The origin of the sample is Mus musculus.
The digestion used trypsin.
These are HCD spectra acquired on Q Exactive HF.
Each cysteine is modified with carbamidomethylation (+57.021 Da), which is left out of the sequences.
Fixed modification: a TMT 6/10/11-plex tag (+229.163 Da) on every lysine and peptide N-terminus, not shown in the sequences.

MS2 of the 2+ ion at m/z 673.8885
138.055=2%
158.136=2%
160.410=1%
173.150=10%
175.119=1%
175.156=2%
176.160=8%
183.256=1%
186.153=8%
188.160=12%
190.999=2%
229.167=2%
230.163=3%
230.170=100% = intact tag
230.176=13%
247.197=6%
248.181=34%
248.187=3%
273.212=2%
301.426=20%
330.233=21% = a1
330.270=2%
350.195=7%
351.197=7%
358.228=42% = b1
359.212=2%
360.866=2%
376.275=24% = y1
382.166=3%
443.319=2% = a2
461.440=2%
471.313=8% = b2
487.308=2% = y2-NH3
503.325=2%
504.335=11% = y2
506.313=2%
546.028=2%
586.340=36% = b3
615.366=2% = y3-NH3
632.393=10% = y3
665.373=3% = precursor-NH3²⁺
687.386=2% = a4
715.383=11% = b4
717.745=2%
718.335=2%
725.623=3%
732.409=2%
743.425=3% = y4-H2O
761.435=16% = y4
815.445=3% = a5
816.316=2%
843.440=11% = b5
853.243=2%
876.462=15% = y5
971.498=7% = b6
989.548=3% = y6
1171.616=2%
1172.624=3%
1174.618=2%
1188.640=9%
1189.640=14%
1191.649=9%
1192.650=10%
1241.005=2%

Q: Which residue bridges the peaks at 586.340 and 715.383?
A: The match is glutamate (E): gap 129.043, residue mass 129.043.

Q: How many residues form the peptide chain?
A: 7 residues in total.

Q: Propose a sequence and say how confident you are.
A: QIDEQQK
Est. probability: 99%

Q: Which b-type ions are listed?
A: b1, b2, b3, b4, b5 and b6.

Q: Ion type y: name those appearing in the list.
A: y1, y2, y3, y4, y5 and y6.

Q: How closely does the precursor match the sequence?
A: Error in ppm: +1.3 (calculated m/z 673.8876).